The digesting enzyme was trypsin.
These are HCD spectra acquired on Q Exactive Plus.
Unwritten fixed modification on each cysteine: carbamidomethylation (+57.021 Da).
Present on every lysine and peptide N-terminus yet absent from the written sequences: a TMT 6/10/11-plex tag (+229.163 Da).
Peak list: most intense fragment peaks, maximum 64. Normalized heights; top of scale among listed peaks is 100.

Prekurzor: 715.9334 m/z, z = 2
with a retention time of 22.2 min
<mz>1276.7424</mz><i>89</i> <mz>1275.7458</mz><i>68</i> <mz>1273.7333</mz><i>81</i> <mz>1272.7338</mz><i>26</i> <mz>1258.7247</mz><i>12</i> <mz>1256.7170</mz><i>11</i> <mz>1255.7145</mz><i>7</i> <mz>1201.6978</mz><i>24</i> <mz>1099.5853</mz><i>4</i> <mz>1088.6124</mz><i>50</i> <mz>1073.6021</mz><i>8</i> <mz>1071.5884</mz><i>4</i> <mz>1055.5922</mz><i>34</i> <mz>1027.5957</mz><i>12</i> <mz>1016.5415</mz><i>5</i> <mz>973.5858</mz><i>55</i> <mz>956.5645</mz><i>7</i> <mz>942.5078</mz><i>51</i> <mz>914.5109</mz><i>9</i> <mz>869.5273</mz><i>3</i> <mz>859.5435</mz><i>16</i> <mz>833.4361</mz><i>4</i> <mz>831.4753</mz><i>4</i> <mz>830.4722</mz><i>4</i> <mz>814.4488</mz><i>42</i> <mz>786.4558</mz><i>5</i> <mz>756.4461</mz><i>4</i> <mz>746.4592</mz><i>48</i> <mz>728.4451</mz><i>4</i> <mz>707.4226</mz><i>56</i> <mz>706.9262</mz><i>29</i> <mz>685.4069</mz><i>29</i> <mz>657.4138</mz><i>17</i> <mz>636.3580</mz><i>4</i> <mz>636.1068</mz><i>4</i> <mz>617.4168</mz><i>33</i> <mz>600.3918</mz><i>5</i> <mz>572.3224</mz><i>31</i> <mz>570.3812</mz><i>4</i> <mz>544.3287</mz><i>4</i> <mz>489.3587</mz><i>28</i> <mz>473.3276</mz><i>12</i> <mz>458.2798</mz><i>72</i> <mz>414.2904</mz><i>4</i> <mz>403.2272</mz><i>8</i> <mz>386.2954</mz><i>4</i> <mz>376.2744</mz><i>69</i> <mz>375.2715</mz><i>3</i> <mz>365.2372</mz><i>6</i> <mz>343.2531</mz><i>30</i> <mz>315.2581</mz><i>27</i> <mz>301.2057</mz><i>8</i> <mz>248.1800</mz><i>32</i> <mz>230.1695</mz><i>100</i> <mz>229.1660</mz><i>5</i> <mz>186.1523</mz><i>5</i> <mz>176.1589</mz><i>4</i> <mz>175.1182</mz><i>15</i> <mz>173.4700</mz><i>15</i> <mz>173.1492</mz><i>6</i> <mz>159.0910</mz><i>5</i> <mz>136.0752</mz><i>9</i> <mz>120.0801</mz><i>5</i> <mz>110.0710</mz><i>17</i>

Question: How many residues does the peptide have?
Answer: Length: 8 residues.

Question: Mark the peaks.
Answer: y1+ (376.2744) | y2+ (489.3587) | y3+ (617.4168) | y4+ (746.4592) | y5+ (859.5435) | y6+ (973.5858) | y7+ (1088.6124) | b1+ (343.2531) | b2+ (458.2798) | b3+ (572.3224) | b4+ (685.4069) | b5+ (814.4488) | b6+ (942.5078) | b7+ (1055.5922) | y3-NH3+ (600.3918) | y4-H2O+ (728.4451) | y6-NH3+ (956.5645) | y7-NH3+ (1071.5884) | a1+ (315.2581) | a3+ (544.3287) | a4+ (657.4138) | a5+ (786.4558) | a6+ (914.5109) | a7+ (1027.5957) | p-H2O++ (706.9262) | p-NH3++ (707.4226) | tag ion (230.1695)

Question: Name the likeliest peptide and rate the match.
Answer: IN[Deamidated]NIEQIK, probability 99%

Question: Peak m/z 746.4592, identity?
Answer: That peak, m/z 746.4592, is y4+: the last 4 residues (EQIK), charge 1+.

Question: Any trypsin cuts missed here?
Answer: None.

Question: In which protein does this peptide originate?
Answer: Methylthioribulose-1-phosphate dehydratase (MDE1, G0SDZ8, Chaetomium thermophilum), residues 148 to 155.

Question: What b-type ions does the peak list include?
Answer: b1, b2, b3, b4, b5, b6 and b7.